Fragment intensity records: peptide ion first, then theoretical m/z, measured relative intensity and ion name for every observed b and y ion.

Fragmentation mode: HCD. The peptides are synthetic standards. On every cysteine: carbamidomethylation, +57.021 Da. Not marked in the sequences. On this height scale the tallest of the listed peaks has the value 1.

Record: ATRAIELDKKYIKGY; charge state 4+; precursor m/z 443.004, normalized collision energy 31
1014.56;0.04 <y8>
899.53;0.03 <y7>
870.47;0.09 <b8>
771.44;0.18 <y6>
755.44;0.03 <b7>
685.39;0.05 <y11^2>
645.36;0.03 <b11^2>
643.34;0.33 <y5>
642.36;0.30 <b6>
628.85;0.40 <y10^2>
566.66;1.00 <y14^3>
564.33;0.54 <y9^2>
563.83;0.04 <b10^2>
532.98;0.18 <y13^3>
529.98;0.03 <b14^3>
513.31;0.40 <b5>
510.97;0.04 <b13^3>
507.78;0.25 <y8^2>
480.28;0.15 <y4>
450.27;0.60 <y7^2>
400.23;0.43 <b4>
386.22;0.08 <y6^2>
376.55;0.06 <y9^3>
367.20;0.33 <y3>
329.19;0.21 <b3>
322.18;0.04 <y5^2>
321.68;0.04 <b6^2>
300.52;0.03 <y7^3>
257.16;0.02 <b5^2>
239.10;0.22 <y2>
200.62;0.04 <b4^2>
182.08;0.15 <y1>
173.09;0.06 <b2>
165.10;0.03 <b3^2>

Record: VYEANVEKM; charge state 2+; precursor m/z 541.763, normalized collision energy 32
983.45;0.47 <y8>
820.39;1.00 <y7>
805.37;0.01 <b7>
691.34;0.49 <y6>
676.33;0.04 <b6>
620.31;0.18 <y5>
577.26;0.12 <b5>
506.26;0.11 <y4>
492.23;0.04 <y8^2>
463.22;0.01 <b4>
410.70;0.02 <y7^2>
407.20;0.24 <y3>
392.18;0.11 <b3>
278.15;0.44 <y2>
263.14;0.47 <b2>
150.06;0.09 <y1>

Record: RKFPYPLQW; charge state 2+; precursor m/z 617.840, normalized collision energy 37
1030.58;0.22 <b8>
902.52;0.50 <b7>
803.41;0.10 <y6>
789.44;0.17 <b6>
692.39;1.00 <b5>
543.29;0.23 <y4>
529.32;0.20 <b4>
451.77;0.09 <b7^2>
432.27;0.19 <b3>
395.22;0.21 <b6^2>
346.70;0.22 <b5^2>
333.16;0.16 <y2>
285.20;0.11 <b2>
265.17;0.12 <b4^2>
205.10;0.61 <y1>

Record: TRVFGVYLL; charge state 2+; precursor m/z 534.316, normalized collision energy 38
936.53;0.09 <b8>
823.45;0.91 <b7>
660.38;1.00 <b6>
561.31;0.27 <b5>
504.29;0.03 <b4>
357.22;0.02 <b3>
258.16;0.05 <b2>
245.19;0.22 <y2>
132.10;0.24 <y1>

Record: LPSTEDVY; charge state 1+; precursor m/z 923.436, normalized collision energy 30
810.35;0.30 <y7>
742.36;0.33 <b7>
643.29;1.00 <b6>
528.27;0.13 <b5>
399.22;0.14 <b4>
298.18;0.20 <b3>
211.14;0.25 <b2>